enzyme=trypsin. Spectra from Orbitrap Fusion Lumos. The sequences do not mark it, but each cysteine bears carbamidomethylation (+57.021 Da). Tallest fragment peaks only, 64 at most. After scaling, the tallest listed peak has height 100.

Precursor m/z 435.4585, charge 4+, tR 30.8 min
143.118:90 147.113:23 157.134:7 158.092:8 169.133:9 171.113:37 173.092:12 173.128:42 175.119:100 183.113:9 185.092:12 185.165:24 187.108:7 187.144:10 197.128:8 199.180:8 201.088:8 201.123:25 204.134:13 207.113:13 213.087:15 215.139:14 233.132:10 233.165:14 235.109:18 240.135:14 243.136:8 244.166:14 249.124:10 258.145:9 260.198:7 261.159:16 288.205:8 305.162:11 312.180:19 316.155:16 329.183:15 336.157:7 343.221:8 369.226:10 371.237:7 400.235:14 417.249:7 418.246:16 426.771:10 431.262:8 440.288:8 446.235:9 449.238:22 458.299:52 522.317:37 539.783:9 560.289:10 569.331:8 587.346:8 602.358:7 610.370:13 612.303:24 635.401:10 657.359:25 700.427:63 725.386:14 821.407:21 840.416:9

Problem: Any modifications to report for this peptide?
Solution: The answer is no.

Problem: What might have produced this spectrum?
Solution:
- AVSLDPDNSDIYHHR (almost certain, 99%)

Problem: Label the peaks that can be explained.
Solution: 175.12 y1 | 312.18 y2 | 449.24 y3 | 612.30 y4 | 725.39 y5 | 840.42 y6 | 171.11 b2 | 258.15 b3 | 158.09 y1-NH3 | 240.14 b3-H2O | 143.12 a2